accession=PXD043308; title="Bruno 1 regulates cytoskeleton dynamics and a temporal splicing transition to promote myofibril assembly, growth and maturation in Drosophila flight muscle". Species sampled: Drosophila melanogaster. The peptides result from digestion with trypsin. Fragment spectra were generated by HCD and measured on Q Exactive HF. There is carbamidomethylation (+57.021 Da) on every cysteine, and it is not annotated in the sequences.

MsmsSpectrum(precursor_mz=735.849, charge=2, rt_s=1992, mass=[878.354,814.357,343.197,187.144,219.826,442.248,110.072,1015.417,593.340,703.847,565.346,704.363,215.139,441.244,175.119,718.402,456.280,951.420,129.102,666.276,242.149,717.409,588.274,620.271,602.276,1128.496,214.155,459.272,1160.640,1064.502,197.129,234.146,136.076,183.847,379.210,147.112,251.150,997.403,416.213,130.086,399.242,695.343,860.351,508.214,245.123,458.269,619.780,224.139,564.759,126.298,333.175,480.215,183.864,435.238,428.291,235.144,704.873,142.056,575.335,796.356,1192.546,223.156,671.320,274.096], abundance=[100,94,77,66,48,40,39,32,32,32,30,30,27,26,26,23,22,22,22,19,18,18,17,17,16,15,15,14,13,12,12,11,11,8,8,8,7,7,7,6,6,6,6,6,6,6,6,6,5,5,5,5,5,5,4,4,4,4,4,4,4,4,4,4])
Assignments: y1 +K (147.112), y3 +GE (333.175), y4 +M(ox) (480.215), y6 +GE (666.276), y8 +PD (878.354), y9 +H (1015.417), y9²⁺ (508.214), y10 +L (1128.496), y10²⁺ (564.759), b2 +TI (215.139), b3 +Q (343.197), b4 +L (456.280), b5 +H (593.340), y1-H2O (129.102), y1-NH3 (130.086), y4-CH4SO (416.213), y6-CH4SO (602.276), y8-CH4SO (814.357), y8-H2O (860.351), y9-CH4SO (951.420), y9-H2O (997.403), y10-CH4SO (1064.502), y11-H2O²⁺ (619.780), y11-NH3²⁺ (620.271), b2-H2O (197.129), b5-H2O (575.335), a2 (187.144), a5 (565.346), parent-CH4SO²⁺ (703.847), internal IQ-CO (214.155), internal LH-CO (223.156), internal IQ (242.149), internal LH (251.150), internal QLH (379.210), Imm-H (110.072)
Candidate: TIQLHPDGEM(ox)GEK
Estimated confidence: 0.99
Modifications: oxidation on M10; Chemical formula: C61H99N17O23S; Share of listed intensity explained: 69%; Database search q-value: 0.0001; Measured neutral mass: 1469.683 Da; Order not shown by the fragments: T1-I2, P6-D7, G8-E9, G11-E12